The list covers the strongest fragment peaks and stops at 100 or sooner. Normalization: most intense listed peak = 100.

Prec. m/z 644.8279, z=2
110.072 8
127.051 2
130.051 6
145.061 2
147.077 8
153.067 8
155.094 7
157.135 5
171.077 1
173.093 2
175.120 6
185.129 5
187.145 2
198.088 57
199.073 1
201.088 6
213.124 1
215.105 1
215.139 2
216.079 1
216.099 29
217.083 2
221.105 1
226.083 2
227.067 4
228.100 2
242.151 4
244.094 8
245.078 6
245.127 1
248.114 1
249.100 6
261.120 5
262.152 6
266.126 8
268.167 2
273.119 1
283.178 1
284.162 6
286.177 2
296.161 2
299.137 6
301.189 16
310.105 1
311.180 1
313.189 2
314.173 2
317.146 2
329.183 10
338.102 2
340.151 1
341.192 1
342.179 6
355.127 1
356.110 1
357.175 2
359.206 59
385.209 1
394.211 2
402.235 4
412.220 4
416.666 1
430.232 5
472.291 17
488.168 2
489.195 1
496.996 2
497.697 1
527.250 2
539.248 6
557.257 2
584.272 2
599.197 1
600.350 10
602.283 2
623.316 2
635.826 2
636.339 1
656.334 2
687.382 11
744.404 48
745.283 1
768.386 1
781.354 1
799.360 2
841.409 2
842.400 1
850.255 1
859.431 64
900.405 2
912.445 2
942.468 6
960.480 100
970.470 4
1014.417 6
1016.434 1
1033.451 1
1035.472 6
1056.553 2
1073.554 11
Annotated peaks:
mz,ion
175.120,y1
262.152,y2
359.206,y3
472.291,y4
600.350,y5
687.382,y6
744.404,y7
859.431,y8
960.480,y9
145.061,b2
216.099,b3
329.183,b4
430.232,b5
602.283,b7
245.127,y2-NH3
341.192,y3-H2O
342.179,y3-NH3
842.400,y8-NH3
942.468,y9-H2O
127.051,b2-H2O
198.088,b3-H2O
412.220,b5-H2O
527.250,b6-H2O
584.272,b7-H2O
799.360,b9-H2O
912.445,b10-H2O
301.189,a4
402.235,a5
635.826,prec-H2O²⁺
157.135,int AL-CO
185.129,int AL
187.145,int LT-CO
199.073,int TD-H2O
215.139,int LT
217.083,int TD
242.151,int QL
268.167,int ALT-H2O
273.119,int GSQ
286.177,int ALT
Proposed peptide: GSALTDGSQLPSR (confidence 99%)
Modifications: none
Calculated monoisotopic mass: 1287.6419 Da
Precursor mass error: -0.5 ppm
Cleavages seen: 11 of 12
Protein match: NEDD4-like E3 ubiquitin-protein ligase WWP2 (WWP2, O00308)
Residues the ladder does not order: G1-S2

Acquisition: Sample from Homo sapiens. The fragments were produced by HCD.